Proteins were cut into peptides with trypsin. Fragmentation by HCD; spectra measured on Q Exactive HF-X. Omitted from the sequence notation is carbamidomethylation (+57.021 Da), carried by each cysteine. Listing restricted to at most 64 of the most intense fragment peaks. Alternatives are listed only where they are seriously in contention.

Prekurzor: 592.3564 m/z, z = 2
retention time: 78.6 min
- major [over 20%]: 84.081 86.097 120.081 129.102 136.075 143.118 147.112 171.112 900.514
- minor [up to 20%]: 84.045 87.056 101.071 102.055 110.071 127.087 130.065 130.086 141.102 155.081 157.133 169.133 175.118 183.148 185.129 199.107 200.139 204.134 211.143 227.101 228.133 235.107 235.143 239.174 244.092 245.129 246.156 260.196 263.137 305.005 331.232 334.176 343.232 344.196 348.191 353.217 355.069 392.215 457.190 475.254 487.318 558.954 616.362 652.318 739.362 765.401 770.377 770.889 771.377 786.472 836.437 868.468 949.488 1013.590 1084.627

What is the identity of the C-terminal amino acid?
K (lysine).

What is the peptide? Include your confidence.
VALNGLENILK
Certainty: 99%

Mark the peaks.
- 147.112: y1
- 260.196: y2
- 487.318: y4
- 616.362: y5
- 786.472: y7
- 900.514: y8
- 1013.590: y9
- 1084.627: y10
- 171.112: b2
- 129.102: y1-18
- 130.086: y1-17
- 143.118: a2
- 84.045: E-18 immonium
- 84.081: K-17 immonium
- 86.097: L/I immonium
- 87.056: N immonium
- 102.055: E immonium

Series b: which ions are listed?
b2.

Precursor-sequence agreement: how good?
Computed m/z 592.3559, giving +0.9 ppm error.

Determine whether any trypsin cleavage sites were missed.
It has none.